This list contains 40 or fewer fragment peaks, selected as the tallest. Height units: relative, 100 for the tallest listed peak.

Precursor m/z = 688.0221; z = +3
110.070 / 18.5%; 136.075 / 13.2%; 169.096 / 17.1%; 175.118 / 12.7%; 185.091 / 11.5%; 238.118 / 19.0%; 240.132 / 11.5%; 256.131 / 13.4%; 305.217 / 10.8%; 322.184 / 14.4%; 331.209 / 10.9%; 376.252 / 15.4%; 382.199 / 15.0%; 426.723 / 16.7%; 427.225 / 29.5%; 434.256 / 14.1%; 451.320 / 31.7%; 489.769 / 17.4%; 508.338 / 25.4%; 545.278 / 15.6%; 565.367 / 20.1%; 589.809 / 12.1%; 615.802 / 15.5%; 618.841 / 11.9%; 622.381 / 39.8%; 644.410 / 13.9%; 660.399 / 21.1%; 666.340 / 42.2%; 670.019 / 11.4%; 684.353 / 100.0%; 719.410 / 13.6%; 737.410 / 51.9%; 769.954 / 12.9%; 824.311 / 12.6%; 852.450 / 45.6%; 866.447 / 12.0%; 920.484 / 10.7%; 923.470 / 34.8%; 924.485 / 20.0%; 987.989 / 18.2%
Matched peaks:
| m/z | ion |
|---|---|
| 451.320 | y1 |
| 508.338 | y2 |
| 565.367 | y3 |
| 622.381 | y4 |
| 737.410 | y5 |
| 866.447 | y6 |
| 434.256 | b1 |
| 684.353 | b3 |
| 852.450 | b5 |
| 923.470 | b6 |
| 666.340 | b3-H2O |
| 169.096 | int(PA) |
| 185.091 | int(SP) |
| 238.118 | int(SPA-H2O) |
| 240.132 | int(PAA) |
| 256.131 | int(SPA) |
| 136.075 | immonium Y |
Candidates:
  (tmtpro)-EYSPAATTAEN(deam)GGGK(tmtpro) - almost certain, 99%
Modified residues: a TMTpro tag on the N-terminus, deamidation on N11 and a TMTpro tag on K15
Share of listed intensity explained: 59%
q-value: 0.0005
Protein: Sodium/potassium-transporting ATPase subunit alpha-2 (ATP1A2, P50993)
Location: 8-22
Observed mass: 2061.044 Da

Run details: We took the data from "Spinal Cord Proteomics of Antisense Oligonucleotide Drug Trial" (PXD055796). The sample originates from Homo sapiens. Sample details: run type: fraction series; material: spinal cord tissue; extract: high-pH reversed-phase peptide fraction; fraction: 62. Cleaved with trypsin. Spectra from Orbitrap Astral, fragmentation method HCD.